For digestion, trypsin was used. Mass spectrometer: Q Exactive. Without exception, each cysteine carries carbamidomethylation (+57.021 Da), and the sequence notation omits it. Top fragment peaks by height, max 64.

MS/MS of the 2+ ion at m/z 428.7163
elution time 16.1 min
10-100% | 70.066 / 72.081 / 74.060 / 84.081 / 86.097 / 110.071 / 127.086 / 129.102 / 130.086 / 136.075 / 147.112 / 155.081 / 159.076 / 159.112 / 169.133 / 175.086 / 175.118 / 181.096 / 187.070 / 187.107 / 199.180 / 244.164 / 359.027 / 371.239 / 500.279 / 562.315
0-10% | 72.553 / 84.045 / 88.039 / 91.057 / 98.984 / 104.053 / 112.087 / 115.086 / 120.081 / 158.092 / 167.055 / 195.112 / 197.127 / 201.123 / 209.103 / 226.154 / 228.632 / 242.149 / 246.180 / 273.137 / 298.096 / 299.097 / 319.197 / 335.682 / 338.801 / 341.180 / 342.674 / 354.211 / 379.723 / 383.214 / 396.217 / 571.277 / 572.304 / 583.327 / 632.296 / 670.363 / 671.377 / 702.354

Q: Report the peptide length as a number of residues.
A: A total of 8 residues.

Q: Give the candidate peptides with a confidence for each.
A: DASSLHAR (0.95)

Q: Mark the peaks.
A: 86.097 = imm L/I, 88.039 = a1, 110.071 = imm H, 112.087 = imm R-NH3, 158.092 = y1-NH3, 159.076 = a2, 175.118 = y1, 187.070 = b2, 335.682 = y6++, 383.214 = y3, 583.327 = y5, 670.363 = y6

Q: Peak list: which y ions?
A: y1, y3, y5 and y6.

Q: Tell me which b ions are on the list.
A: b2.

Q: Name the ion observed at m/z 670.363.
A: The ion observed at m/z 670.363 is y6. It represents the last 6 residues (SSLHAR), charge 1+.

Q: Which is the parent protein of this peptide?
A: DHHA1 domain-containing protein (NITMOv2_4288, A0A0K2GI92), residues 2 to 9.